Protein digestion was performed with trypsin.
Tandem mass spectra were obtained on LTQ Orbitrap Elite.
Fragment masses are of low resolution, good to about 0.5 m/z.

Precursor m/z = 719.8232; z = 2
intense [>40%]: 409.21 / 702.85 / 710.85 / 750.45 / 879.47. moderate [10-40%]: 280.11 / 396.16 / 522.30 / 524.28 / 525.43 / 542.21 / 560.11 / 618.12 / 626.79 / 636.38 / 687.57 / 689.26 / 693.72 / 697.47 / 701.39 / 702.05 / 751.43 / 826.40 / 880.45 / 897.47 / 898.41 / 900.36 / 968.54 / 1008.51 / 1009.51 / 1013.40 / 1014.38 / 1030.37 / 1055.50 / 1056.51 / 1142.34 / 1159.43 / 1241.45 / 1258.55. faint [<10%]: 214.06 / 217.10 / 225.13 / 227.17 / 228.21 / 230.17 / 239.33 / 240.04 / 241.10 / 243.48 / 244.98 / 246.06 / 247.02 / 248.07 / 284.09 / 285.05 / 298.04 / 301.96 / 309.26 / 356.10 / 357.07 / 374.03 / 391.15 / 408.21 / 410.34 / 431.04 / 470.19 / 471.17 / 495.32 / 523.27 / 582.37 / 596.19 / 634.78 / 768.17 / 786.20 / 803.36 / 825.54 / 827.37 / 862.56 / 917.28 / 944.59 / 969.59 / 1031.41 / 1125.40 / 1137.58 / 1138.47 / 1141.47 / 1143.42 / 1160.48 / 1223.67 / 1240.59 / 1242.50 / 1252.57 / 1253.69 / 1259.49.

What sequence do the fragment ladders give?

For precursor m/z 719.8232 and charge 2+: neutral mass 1437.632 Da.

y ladder (C-terminus first), start = water + proton (19.018):
y2 280.11: +261.09 = a gap that fits C(+57.02) + T, or F + N, or M(+15.99) + N (order open)
y3 409.21: +129.10 = E
y4 522.30: +113.09 = L/I
y5 636.38: +114.08 = N
y6 750.45: +114.07 = N
y7 879.47: +129.02 = E
y8 1008.51: +129.04 = E
y9 1137.58: +129.07 = E
y10 1252.57: +114.99 = D
Step from the final y ion to the whole peptide (MH+): 186.07 = a gap that fits W, or A + D, or E + G, or S + V (order open)

b series, N-terminal end first, starting from the mass of a proton (1.007):
b(n) 301.96: +300.95 = a gap that fits D + W (order open)
b(n) 431.04: +129.08 = E
b(n) 560.11: +129.07 = E
b(n) 689.26: +129.15 = E
b(n) 803.36: +114.10 = N
b(n) 917.28: +113.92 = N
b(n) 1030.37: +113.09 = L/I
b(n) 1159.43: +129.06 = E
b(n) 1258.55: +99.12 = V
How far from the last b ion to MH+ minus water? 162.08 = a gap of unknown composition

Reading, N- to C-terminus: {186.07}DEEENNLEV{162.08} (unresolved stretches are given as masses). Leu and Ile weigh the same, so both are written L.

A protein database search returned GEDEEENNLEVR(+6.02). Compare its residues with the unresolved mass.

GE weighs 186.064, for the gap of 186.07.
R(+6.02) weighs 162.121, for the gap of 162.08.
Total: 1437.632 Da calculated, 1437.632 Da from the precursor.

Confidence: confident
Peaks accounted for:
280.11 → y2
409.21 → y3
522.30 → y4
636.38 → y5
750.45 → y6
879.47 → y7
1008.51 → y8
1137.58 → y9
1252.57 → y10
626.79 → y10(2+)
301.96 → b3
431.04 → b4
560.11 → b5
689.26 → b6
803.36 → b7
917.28 → b8
1030.37 → b9
1159.43 → b10
1258.55 → b11
391.15 → y3-H2O
284.09 → b3-H2O
285.05 → b3-NH3
542.21 → b5-H2O
786.20 → b7-NH3
900.36 → b8-NH3
1013.40 → b9-NH3
1141.47 → b10-H2O
1142.34 → b10-NH3
1240.59 → b11-H2O
1241.45 → b11-NH3
710.85 → p-H2O(2+)
410.34 → y3+i
523.27 → y4+i
751.43 → y6+i
880.45 → y7+i
1009.51 → y8+i
1014.38 → b9-NH3+i
1031.41 → b9+i
1138.47 → y9+i
1143.42 → b10-NH3+i
1160.48 → b10+i
1242.50 → b11-NH3+i
1259.49 → b11+i